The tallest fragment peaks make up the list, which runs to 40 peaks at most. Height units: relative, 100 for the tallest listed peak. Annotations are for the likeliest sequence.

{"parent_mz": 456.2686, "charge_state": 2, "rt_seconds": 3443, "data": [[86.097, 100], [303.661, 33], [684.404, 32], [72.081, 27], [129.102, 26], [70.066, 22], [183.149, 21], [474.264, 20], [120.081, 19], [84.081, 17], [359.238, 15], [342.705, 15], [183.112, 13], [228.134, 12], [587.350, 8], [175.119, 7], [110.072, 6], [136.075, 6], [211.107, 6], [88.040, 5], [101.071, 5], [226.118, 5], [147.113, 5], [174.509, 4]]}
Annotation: 175.12: y1 | 359.24: y3 | 474.26: y4 | 587.35: y5 | 684.40: y6 | 342.71: y6++ | 228.13: b2 | 211.11: b2-NH3 | 70.07: imm P | 86.10: imm L/I | 88.04: imm D
Shortlist:
1) LNPIDALR	0.99
Mods: none
Monoisotopic mass: 910.5236 Da
Matched intensity: 57%
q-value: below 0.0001
Species: Streptococcus mutans
Measured neutral mass: 910.523 Da

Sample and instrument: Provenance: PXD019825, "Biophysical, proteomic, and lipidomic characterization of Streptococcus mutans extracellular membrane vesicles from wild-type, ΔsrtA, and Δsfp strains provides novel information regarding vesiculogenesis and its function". The sample under study is from Streptococcus mutans serotype C. The sample: material: cytoplasmic membrane; medium: Terleckyj defined medium; genotype: wild type. Protein cleavage by trypsin. Instrument | Q Exactive HF.